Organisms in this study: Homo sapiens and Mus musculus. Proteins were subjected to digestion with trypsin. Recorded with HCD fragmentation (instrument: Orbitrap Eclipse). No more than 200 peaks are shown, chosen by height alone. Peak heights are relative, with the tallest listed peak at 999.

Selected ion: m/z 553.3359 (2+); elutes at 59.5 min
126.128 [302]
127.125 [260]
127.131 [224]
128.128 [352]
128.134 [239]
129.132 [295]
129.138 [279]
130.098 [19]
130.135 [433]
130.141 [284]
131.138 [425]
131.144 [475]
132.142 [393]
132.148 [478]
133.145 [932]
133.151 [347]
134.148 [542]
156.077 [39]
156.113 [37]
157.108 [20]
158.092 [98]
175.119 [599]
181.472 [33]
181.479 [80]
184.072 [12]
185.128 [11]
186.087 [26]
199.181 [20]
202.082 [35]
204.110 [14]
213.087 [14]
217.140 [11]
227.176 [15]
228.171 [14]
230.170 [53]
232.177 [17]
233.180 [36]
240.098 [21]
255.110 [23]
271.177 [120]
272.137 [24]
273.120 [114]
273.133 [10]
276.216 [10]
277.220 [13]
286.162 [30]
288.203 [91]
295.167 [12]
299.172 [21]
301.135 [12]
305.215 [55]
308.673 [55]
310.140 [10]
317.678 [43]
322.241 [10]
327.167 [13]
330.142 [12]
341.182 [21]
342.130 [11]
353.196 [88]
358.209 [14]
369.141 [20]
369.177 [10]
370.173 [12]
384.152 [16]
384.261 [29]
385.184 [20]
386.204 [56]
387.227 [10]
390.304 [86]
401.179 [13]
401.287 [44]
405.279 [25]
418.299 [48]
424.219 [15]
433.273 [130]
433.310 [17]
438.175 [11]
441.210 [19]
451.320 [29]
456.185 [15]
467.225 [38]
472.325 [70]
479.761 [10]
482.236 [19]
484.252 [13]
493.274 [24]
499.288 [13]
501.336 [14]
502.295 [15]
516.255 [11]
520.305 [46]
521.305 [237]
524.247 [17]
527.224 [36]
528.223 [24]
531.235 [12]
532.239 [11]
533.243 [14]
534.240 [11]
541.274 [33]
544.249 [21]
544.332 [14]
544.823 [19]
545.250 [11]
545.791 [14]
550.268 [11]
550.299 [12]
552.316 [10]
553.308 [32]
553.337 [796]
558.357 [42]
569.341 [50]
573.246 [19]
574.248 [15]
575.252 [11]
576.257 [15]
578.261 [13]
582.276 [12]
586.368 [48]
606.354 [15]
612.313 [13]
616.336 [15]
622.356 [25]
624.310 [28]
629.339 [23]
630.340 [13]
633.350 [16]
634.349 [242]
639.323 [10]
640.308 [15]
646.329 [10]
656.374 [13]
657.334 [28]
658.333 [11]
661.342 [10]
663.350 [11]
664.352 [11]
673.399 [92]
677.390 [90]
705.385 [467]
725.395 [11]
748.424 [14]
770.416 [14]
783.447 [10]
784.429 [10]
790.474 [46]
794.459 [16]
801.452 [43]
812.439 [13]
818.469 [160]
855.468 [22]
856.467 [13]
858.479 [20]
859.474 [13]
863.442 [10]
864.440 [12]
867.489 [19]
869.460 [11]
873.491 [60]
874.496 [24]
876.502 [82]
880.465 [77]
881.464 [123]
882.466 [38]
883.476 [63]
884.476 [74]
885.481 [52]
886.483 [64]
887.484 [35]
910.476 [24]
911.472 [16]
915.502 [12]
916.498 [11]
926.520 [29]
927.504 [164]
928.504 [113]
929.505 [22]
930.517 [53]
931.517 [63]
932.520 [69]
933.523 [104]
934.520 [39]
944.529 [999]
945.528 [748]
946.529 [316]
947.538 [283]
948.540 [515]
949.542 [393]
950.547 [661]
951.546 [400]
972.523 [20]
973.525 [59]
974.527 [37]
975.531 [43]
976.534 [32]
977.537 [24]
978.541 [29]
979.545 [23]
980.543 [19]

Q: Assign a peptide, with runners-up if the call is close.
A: (tmtpro)-QSNAILR
Chance of being right: 0.99
Could also be: nothing close

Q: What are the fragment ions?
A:
mz,ion
126.13,reporter
127.13,reporter
127.13,reporter
128.13,reporter
128.13,reporter
129.13,reporter
129.14,reporter
130.14,reporter
130.14,reporter
131.14,reporter
131.14,reporter
132.14,reporter
132.15,reporter
133.15,reporter
133.15,reporter
134.15,reporter
157.11,y1-H2O
158.09,y1-NH3
175.12,y1
255.11,int SNA-H2O
271.18,y2-NH3
273.12,int SNA
288.20,y2
299.17,int NAI
305.22,whole tag
384.26,y3-NH3
386.20,int SNAI
401.29,y3
405.28,a1
433.27,b1
472.33,y4
502.30,b2-H2O
520.31,b2
544.33,precursor-H2O++
544.82,precursor-NH3++
553.34,precursor++
569.34,y5-NH3
586.37,y5
606.35,a3
616.34,b3-H2O
634.35,b3
656.37,y6-NH3
673.40,y6
677.39,a4
705.39,b4
790.47,a5
818.47,b5

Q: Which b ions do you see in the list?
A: b1, b2, b3, b4 and b5.